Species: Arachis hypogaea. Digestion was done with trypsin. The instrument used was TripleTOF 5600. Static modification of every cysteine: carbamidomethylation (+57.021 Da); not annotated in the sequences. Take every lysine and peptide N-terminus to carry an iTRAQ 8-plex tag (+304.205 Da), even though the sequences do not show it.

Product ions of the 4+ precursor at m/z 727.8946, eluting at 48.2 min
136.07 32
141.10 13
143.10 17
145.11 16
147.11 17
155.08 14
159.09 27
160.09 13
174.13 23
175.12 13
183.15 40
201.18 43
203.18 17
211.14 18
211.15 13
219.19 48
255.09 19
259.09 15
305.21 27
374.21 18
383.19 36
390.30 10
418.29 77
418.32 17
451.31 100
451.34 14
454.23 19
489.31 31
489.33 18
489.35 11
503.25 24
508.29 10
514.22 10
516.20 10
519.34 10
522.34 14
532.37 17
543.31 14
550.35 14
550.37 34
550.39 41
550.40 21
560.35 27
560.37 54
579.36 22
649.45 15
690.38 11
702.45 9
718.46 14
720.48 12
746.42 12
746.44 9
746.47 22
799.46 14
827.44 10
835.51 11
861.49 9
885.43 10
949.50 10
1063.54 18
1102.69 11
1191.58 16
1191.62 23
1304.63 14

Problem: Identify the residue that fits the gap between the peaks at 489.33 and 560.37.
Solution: Taking the difference yields 71.04, in agreement with alanine (A), residue mass 71.04.

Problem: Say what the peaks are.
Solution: 451.31 -> y1, 418.29 -> b1, 560.37 -> b3, 550.39 -> y2, 383.19 -> int(PGLD), 136.07 -> imm(Y), 305.21 -> tag ion, 159.09 -> imm(W), 489.33 -> b2, 1063.54 -> b7, 532.37 -> a3, 1191.58 -> b8, 649.45 -> y3, 720.48 -> y4, 835.51 -> y5, 1102.69 -> y8, 390.30 -> a1, 746.44 -> b4, 861.49 -> b5

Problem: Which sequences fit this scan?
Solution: IAAWN[Deamidated]SDQLPIYEPGLDAVVK - 0.85; else IAAWNSDQ[Deamidated]LPIYEPGLDAVVK - 0.10